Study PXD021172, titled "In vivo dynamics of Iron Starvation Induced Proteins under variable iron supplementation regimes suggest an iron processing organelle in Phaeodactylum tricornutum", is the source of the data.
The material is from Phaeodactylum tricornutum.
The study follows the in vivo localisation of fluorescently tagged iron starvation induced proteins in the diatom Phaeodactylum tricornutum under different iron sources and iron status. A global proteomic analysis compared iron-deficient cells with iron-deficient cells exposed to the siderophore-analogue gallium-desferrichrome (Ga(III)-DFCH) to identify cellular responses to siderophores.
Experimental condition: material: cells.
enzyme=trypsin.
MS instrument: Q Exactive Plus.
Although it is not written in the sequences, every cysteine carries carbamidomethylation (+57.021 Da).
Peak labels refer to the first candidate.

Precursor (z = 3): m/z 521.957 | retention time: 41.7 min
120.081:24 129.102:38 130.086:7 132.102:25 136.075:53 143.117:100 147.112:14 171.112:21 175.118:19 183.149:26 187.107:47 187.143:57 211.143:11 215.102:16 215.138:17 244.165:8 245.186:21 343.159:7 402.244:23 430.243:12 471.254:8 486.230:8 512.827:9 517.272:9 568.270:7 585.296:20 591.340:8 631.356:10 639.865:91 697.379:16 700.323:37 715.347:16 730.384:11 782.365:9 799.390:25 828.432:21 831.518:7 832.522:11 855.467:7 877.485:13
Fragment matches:
175.12  y1+
402.24  y3+
517.27  y4+
855.47  y7+
591.34  y10++
639.87  y11++
697.38  y12++
171.11  b2+
631.36  y11-NH3++
143.12  a2+
343.16  internal DLN
Best match: GIDPVRAPQLDLNR (firm, 99%)
Elemental formula: C67H114N22O21
Matched intensity: 35%
Backbone bonds with an ion: 7 of 13
Protein match: Biotin carboxylase (ACC2, B7GEB5)
Species: Phaeodactylum tricornutum
Precursor neutral mass: 1562.849 Da